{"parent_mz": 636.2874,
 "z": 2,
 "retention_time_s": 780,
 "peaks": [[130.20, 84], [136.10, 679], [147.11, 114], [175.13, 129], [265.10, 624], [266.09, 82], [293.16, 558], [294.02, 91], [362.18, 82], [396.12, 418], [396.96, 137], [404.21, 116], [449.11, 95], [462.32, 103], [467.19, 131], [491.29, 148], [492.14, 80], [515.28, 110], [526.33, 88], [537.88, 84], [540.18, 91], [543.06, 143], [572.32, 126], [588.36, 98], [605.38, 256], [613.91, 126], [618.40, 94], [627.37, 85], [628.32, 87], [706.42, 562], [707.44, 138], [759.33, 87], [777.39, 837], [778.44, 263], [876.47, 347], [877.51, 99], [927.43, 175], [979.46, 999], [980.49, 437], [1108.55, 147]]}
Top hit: YECVATNSAGTR [0.99]
Molecular formula: C51H82N16O20S | Monoisotopic mass: 1270.5612 Da | Precursor error: -0.7 ppm | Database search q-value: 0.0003 | Measured neutral mass: 1270.560 Da
Matched peaks: 979.46 y_10 | 777.39 y_8 | 265.10 a_2 | 706.42 y_7 | 293.16 b_2 | 980.49 y_10 isotope | 396.12 b_3 | 876.47 y_9 | 778.44 y_8 isotope | 605.38 y_6 | 491.29 y_5 | 1108.55 y_11 | 707.44 y_7 isotope | 396.96 b_3 isotope | 467.19 a_4 | 175.13 y_1 | 404.21 y_4 | 877.51 y_9 isotope | 588.36 y_6-NH3 | 759.33 y_8-H2O | 627.37 prec-H2O++

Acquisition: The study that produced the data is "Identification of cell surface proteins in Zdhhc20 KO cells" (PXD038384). The biological material was derived from Mus musculus. Experimental condition: material: pancreatic cancer cells; genotype: wild type (parental); extract: cell surface biotinylation enrichment. Protease used: trypsin. Instrument: Orbitrap Fusion Lumos; fragmentation: HCD. Fragments were measured at unit resolution, so match them within 0.5 m/z.